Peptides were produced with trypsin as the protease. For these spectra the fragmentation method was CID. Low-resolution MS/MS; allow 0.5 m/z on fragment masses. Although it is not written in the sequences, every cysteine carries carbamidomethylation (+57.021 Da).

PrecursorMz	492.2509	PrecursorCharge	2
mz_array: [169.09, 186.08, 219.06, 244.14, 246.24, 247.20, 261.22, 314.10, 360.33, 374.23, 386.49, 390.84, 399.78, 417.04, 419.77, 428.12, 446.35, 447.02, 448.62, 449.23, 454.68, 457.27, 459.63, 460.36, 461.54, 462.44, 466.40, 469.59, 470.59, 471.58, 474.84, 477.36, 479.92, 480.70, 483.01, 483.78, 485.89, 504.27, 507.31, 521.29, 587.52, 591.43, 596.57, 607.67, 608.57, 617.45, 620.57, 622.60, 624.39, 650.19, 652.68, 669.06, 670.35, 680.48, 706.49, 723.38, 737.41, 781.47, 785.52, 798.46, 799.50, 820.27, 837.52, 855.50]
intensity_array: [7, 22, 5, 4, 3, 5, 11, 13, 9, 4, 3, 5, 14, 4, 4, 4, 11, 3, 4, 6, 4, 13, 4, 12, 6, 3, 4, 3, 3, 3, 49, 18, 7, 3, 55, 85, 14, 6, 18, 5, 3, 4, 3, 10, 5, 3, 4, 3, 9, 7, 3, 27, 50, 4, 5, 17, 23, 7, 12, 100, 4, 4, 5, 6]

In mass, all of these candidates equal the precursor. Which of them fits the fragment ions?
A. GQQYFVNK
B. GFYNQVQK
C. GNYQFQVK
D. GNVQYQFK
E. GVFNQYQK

A, that is, GQQYFVNK. Looking at matched b and y ions, we get 12 for A, 2 for B, 5 for C, 1 for D and 2 for E.

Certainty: almost certain
Explained peaks: 169.09: b2-NH3; 186.08: b2; 244.14: y2-NH3; 261.22: y2; 314.10: b3; 360.33: y3; 399.78: y6 2+; 449.23: a4; 477.36: b4; 483.01: precursor-H2O 2+; 507.31: y4; 624.39: b5; 670.35: y5; 723.38: b6; 781.47: y6-NH3; 798.46: y6; 799.50: y6 iso1; 837.52: b7